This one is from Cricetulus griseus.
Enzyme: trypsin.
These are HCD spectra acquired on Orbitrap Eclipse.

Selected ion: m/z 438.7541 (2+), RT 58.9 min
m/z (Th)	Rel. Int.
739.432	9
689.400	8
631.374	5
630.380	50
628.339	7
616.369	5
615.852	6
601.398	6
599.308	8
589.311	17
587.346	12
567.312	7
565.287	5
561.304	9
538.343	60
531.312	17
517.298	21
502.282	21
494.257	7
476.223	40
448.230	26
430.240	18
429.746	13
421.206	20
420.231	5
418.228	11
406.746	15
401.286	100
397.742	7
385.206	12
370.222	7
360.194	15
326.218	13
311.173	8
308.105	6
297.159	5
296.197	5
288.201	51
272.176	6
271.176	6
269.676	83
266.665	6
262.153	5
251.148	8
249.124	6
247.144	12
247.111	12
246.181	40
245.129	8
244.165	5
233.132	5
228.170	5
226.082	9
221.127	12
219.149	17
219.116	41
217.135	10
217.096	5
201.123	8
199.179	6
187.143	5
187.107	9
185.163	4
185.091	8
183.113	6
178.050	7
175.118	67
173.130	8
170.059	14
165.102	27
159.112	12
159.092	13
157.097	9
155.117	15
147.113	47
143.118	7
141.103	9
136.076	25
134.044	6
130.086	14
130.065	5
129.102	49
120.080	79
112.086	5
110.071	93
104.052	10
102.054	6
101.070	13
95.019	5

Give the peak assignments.
y1 +R at 175.118; y2 +I at 288.201; y3 +L at 401.286; y4 +H at 538.343; y4++ at 269.676; y5++ +I at 326.218; b2 +(pyro)-QN at 226.082; b4 +IH at 476.223; b5 +L at 589.311; y2-NH3 at 271.176; a3 at 311.173; a4 at 448.230; precursor-H2O++ at 429.746; precursor-NH3++ at 430.240; imm(Q) at 101.070; imm(H) at 110.071; imm(R-NH3) at 112.086

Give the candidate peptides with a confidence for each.
1. (pyro)-QNIHLIR: 90%
Probable co-eluting peptide: M(ox)VLVGDVK, charge 2, m/z 438.75; its peaks: y1 at 147.113; y2 at 246.181; b2 at 247.111; b3 at 360.194; y4 at 418.228; y5 at 517.298; y6 at 630.380